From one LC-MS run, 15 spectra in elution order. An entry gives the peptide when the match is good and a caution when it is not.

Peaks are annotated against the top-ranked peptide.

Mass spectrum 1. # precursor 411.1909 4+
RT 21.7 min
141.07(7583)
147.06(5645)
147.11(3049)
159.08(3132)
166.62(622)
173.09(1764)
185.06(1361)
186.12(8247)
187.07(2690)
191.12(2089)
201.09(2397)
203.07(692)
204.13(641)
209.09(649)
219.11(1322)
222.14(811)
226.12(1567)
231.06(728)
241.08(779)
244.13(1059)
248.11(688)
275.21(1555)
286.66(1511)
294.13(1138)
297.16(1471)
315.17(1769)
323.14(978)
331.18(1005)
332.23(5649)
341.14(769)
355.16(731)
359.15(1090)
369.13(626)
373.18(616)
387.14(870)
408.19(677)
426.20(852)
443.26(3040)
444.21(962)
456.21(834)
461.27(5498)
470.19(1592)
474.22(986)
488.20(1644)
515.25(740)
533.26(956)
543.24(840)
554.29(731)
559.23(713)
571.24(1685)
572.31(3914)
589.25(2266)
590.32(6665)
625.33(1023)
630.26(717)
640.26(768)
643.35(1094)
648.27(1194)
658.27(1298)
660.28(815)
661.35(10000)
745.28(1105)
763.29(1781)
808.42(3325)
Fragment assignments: no ion series assigned
Assignment: none found
Measured neutral mass: 1640.734 Da

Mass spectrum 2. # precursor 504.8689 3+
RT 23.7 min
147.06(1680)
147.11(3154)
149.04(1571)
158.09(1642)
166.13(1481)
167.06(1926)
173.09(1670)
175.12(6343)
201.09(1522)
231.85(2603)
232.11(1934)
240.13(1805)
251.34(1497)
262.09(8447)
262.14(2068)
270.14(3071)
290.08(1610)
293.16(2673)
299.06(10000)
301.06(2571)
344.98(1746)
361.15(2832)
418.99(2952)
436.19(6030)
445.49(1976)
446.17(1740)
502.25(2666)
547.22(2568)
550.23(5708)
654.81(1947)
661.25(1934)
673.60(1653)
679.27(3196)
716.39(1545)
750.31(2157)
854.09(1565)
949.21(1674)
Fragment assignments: 147.11 (y1), 262.09 (b2), 262.14 (y2), 361.15 (b3), 436.19 (y3), 446.17 (int. C[Carbamidomethyl]VAD), 547.22 (b5), 550.23 (y4), 661.25 (y5-18), 679.27 (y5), 750.31 (y6)
Assignment: TC[Carbamidomethyl]VADESAENC[Propionamide]DK
Probability correct: 90%
Elemental formula: C57H93N17O27S2
Calculated monoisotopic mass: 1511.5868 Da
Share of listed intensity explained: 39%
Measured neutral mass: 1511.585 Da

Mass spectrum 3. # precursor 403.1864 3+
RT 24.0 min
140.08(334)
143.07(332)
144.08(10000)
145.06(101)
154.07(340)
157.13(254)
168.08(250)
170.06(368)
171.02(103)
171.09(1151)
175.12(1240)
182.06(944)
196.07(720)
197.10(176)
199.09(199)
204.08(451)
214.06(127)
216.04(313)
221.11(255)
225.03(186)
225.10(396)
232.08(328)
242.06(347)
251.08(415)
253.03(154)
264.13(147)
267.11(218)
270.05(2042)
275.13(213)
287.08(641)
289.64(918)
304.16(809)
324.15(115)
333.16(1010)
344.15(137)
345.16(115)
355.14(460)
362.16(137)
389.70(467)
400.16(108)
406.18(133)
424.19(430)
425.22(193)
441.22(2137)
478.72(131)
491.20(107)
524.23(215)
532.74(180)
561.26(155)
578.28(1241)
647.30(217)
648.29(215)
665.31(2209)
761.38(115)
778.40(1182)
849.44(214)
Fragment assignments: no ion series assigned
Assignment: none found
Measured neutral mass: 1206.537 Da

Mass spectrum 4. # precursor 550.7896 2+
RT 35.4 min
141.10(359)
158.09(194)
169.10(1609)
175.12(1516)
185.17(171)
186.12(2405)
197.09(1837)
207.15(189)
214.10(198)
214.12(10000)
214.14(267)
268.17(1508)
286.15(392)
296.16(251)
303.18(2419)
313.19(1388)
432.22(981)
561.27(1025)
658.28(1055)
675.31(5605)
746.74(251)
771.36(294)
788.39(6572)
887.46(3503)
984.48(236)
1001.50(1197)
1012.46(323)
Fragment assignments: 158.09 (y1-17), 175.12 (y1), 186.12 (a2), 197.09 (b2-17), 214.12 (b2), 286.15 (y2-17), 296.16 (b3-17), 303.18 (y2), 313.19 (b3), 432.22 (y3), 561.27 (y4), 658.28 (y5-17), 675.31 (y5), 771.36 (y6-17), 788.39 (y6), 887.46 (y7), 984.48 (y8-17), 1001.50 (y8)
Assignment: VNVLNEEQR
Probability correct: 99%
Elemental formula: C45H77N15O17
Calculated monoisotopic mass: 1099.5622 Da
Share of listed intensity explained: 89%
Measured neutral mass: 1099.565 Da
Peptide ends: one end was not made by the enzyme

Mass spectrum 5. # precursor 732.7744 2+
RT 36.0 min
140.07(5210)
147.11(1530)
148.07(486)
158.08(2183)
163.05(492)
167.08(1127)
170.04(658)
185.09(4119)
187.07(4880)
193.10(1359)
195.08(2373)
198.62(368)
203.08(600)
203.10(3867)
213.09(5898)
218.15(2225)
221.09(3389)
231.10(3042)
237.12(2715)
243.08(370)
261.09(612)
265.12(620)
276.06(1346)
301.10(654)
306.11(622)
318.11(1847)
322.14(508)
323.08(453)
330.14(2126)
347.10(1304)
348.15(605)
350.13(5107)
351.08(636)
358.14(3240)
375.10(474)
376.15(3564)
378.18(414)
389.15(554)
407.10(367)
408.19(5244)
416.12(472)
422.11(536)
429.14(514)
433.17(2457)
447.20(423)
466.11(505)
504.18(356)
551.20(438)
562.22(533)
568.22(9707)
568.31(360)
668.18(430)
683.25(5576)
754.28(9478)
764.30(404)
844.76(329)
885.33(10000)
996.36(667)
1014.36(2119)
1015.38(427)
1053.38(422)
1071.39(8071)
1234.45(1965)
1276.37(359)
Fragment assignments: no ion series assigned
Assignment: no reliable match
Measured neutral mass: 1463.534 Da

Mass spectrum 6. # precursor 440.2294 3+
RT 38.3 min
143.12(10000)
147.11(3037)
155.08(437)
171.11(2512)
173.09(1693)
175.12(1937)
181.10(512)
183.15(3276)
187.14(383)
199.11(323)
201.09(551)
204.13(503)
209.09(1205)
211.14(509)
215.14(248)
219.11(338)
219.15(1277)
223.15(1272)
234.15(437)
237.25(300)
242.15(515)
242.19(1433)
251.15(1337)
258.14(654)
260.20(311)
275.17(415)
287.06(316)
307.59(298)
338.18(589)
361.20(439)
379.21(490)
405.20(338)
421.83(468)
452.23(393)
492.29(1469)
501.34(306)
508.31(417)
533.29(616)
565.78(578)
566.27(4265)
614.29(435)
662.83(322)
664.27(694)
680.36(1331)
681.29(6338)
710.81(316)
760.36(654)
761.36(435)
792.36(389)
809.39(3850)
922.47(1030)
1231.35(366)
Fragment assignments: 143.12 (a2), 171.11 (b2), 175.12 (y1), 183.15 (int. PL-28), 211.14 (int. PL), 242.19 (int. LK), 338.18 (y2), 405.20 (y6(2+)), 452.23 (y3), 565.78 (y9-18(2+)), 566.27 (y4), 664.27 (y5-17), 681.29 (y5), 792.36 (y6-17), 809.39 (y6), 922.47 (y7)
Assignment: GLEPLKN[Deamidated]NNYR
Probability correct: 95%
Elemental formula: C57H91N17O19
Calculated monoisotopic mass: 1317.6677 Da
Share of listed intensity explained: 61%
Measured neutral mass: 1317.666 Da

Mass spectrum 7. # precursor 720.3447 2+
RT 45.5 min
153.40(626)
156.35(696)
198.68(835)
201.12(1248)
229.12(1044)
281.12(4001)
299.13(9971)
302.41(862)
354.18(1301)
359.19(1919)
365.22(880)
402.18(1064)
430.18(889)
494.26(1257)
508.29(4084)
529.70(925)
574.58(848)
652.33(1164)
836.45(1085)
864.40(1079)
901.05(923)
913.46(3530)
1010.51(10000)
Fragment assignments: 281.12 (b3-18), 299.13 (b3), 359.19 (y3), 365.22 (int. PPGI), 402.18 (a4), 430.18 (b4), 494.26 (int. PPGIE), 913.46 (y9), 1010.51 (y10)
Assignment: PSNMPPGIEASPDK
Probability correct: 90%
Elemental formula: C61H98N16O22S
Calculated monoisotopic mass: 1438.6762 Da
Share of listed intensity explained: 67%
Measured neutral mass: 1438.675 Da
Peptide ends: one end was not made by the enzyme

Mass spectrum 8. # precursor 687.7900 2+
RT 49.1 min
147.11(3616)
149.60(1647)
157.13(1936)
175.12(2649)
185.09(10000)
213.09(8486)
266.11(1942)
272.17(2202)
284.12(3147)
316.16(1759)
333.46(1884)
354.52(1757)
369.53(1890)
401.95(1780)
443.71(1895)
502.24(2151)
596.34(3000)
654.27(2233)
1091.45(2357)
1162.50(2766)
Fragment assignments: 147.11 (y1), 185.09 (a2), 213.09 (b2), 266.11 (b3-18), 284.12 (b3), 502.24 (y3), 1091.45 (y8), 1162.50 (y9)
Assignment: DPASDQMQHW[Dioxidation]K
Probability correct: 35%
Close rivals: something else (65%)
Measured neutral mass: 1373.565 Da

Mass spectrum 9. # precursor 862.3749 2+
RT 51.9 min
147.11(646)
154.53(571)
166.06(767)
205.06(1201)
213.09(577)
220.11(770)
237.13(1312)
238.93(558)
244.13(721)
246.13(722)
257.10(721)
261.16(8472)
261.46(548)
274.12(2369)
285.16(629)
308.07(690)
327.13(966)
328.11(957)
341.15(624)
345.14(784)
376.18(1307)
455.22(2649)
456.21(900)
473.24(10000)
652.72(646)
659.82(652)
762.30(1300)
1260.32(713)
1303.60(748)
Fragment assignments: 147.11 (y1), 205.06 (int. M[Oxidation]G), 213.09 (int. PN[Deamidated]), 244.13 (y2-17), 246.13 (a2), 261.16 (y2), 274.12 (b2), 285.16 (int. GLN), 308.07 (int. C[Carbamidomethyl]M[Oxidation]), 327.13 (int. PN[Deamidated]N), 376.18 (y3), 455.22 (y4-18), 456.21 (y4-17), 473.24 (y4), 762.30 (y6), 1303.60 (y12)
Assignment: LC[Carbamidomethyl]M[Oxidation]GSGLNLC[Carbamidomethyl]EPN[Deamidated]NK
Probability correct: 95%
Close rivals: LC[Carbamidomethyl]M[Oxidation]GSGLNLC[Carbamidomethyl]EPNN[Deamidated]K (5%)
Elemental formula: C68H114N20O26S3
Calculated monoisotopic mass: 1722.7375 Da
Share of listed intensity explained: 78%
Measured neutral mass: 1722.735 Da

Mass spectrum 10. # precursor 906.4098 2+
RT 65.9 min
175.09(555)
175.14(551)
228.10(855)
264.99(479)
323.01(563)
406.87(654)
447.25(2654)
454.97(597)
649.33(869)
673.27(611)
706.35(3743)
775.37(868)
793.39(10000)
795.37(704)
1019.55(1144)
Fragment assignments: no ion series assigned
Assignment: not identified
Measured neutral mass: 1810.805 Da

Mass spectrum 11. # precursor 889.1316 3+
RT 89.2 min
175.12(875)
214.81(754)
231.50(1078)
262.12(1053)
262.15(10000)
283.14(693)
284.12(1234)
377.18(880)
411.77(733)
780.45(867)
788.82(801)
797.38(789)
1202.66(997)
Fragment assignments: 175.12 (y1), 262.15 (y2), 284.12 (b3-18), 377.18 (y3), 1202.66 (b11-18)
Assignment: TEALAKEIVHQDKSLADILDPDSR as its M+1 isotope
Probability correct: 60%
Close rivals: something else (40%)
Measured neutral mass: 2664.373 Da (M+1 peak)

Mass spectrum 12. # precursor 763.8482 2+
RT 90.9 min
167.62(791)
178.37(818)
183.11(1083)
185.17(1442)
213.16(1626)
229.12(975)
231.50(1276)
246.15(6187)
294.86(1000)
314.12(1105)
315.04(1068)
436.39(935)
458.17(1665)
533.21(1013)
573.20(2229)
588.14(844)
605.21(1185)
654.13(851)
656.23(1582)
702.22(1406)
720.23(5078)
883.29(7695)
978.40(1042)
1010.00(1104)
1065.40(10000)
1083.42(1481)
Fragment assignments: 185.17 (int. VL-28), 213.16 (int. VL), 229.12 (y2-17), 246.15 (y2), 458.17 (int. PC[Carbamidomethyl]AE), 573.20 (int. PC[Carbamidomethyl]AED), 605.21 (b5), 656.23 (b6-64), 720.23 (b6), 883.29 (b7), 1065.40 (b9-18), 1083.42 (b9)
Assignment: M[Oxidation]PC[Carbamidomethyl]AEDYLSVVLN
Probability correct: 85%
Close rivals: something else (15%)
Elemental formula: C65H103N15O23S2
Calculated monoisotopic mass: 1525.6793 Da
Share of listed intensity explained: 74%
Measured neutral mass: 1525.682 Da
Peptide ends: one end was not made by the enzyme

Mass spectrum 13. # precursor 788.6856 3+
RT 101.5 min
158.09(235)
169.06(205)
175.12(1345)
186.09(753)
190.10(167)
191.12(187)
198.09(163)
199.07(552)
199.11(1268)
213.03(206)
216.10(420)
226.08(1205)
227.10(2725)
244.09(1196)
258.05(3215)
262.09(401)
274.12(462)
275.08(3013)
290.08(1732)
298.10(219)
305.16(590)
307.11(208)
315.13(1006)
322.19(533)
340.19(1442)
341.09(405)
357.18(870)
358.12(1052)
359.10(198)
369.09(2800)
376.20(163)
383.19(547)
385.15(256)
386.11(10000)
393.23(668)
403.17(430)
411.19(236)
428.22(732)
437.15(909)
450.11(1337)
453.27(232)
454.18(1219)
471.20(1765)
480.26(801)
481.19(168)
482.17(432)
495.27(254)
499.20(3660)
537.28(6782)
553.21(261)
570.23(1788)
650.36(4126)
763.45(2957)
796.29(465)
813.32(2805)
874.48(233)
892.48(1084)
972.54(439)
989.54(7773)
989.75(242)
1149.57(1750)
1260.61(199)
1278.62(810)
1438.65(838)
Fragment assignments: 158.09 (y1-17), 175.12 (y1), 186.09 (int. AN), 198.09 (int. NQ[Ammonia-loss]-28), 199.11 (int. PE-28), 216.10 (int. GSA), 226.08 (int. NQ[Ammonia-loss]), 227.10 (int. PE), 244.09 (int. NE), 258.05 (b2-17), 262.09 (int. C[Carbamidomethyl]E-28), 274.12 (int. LC[Carbamidomethyl]), 275.08 (b2), 290.08 (int. C[Carbamidomethyl]E), 305.16 (y2-17), 315.13 (int. ANE), 322.19 (y2), 340.19 (int. PEL), 357.18 (int. NEL), 358.12 (a3), 369.09 (b3-17), 376.20 (y3-17), 385.15 (int. ELC[Carbamidomethyl]-18), 386.11 (b3), 393.23 (y3), 403.17 (int. ELC[Carbamidomethyl]), 428.22 (int. IANE), 450.11 (int. C[Carbamidomethyl]EC[Carbamidomethyl]), 453.27 (int. PELL), 471.20 (a4), 480.26 (y4), 481.19 (b4-18), 482.17 (b4-17), 495.27 (y9(2+)), 499.20 (b4), 537.28 (y5), 553.21 (b5-17), 570.23 (b5), 650.36 (y6), 763.45 (y7), 796.29 (b7-17), 813.32 (b7), 874.48 (y8-18), 892.48 (y8), 989.54 (y9), 1149.57 (y10), 1260.61 (y11-18), 1278.62 (y11), 1438.65 (y12)
Assignment: C[Carbamidomethyl]NQ[Ammonia-loss]IANELC[Carbamidomethyl]EC[Carbamidomethyl]PELLGSAFR
Probability correct: 60%
Close rivals: C[Carbamidomethyl]N[Ammonia-loss]QIANELC[Carbamidomethyl]EC[Carbamidomethyl]PELLGSAFR (10%); something else (30%)
Measured neutral mass: 2363.035 Da

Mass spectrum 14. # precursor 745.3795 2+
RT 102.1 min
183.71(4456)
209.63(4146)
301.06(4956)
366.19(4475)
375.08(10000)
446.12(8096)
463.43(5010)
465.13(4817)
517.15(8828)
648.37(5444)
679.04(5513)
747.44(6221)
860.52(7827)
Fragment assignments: 375.08 (b3), 446.12 (b4), 517.15 (b5), 648.37 (y6), 747.44 (y7), 860.52 (y8)
Assignment: C[Pyro-carbamidomethyl]C[Carbamidomethyl]AAAIIVLTTTGR
Probability correct: 40%
Close rivals: something else (60%)
Measured neutral mass: 1488.744 Da

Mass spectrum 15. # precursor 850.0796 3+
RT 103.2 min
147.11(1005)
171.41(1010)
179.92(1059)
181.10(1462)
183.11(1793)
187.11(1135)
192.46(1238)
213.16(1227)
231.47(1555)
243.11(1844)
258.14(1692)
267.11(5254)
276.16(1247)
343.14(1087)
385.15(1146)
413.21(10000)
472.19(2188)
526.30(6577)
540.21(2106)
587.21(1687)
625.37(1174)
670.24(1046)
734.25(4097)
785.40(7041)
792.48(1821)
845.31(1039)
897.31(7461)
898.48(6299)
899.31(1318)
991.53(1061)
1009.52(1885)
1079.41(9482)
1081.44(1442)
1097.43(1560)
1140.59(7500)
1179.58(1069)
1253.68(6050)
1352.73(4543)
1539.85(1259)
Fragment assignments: 147.11 (y1), 181.10 (b2-64), 187.11 (int. SV), 213.16 (int. VL), 243.11 (int. NQ), 258.14 (y2-18), 267.11 (int. HE), 276.16 (y2), 413.21 (y3), 526.30 (y4), 587.21 (int. PC[Carbamidomethyl]AED[Methyl]), 625.37 (y5), 734.25 (b6), 785.40 (y6), 897.31 (b7), 898.48 (y7), 1009.52 (y8-17), 1079.41 (b9-18), 1097.43 (b9), 1140.59 (y9), 1253.68 (y10), 1352.73 (y11)
Assignment: M[Oxidation]PC[Carbamidomethyl]AED[Methyl]YLSVVLNQLC[Carbamidomethyl]VLHEK
Probability correct: 55%
Close rivals: M[Oxidation]PC[Carbamidomethyl]AE[Methyl]DYLSVVLNQLC[Carbamidomethyl]VLHEK (30%)
Measured neutral mass: 2547.217 Da

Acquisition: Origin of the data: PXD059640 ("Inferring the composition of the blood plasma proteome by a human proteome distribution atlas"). Species of origin: Homo sapiens. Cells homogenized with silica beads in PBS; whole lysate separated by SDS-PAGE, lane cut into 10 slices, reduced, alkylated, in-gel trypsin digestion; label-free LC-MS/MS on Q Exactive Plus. Peptides were produced with trypsin as the protease. Fragmentation by HCD.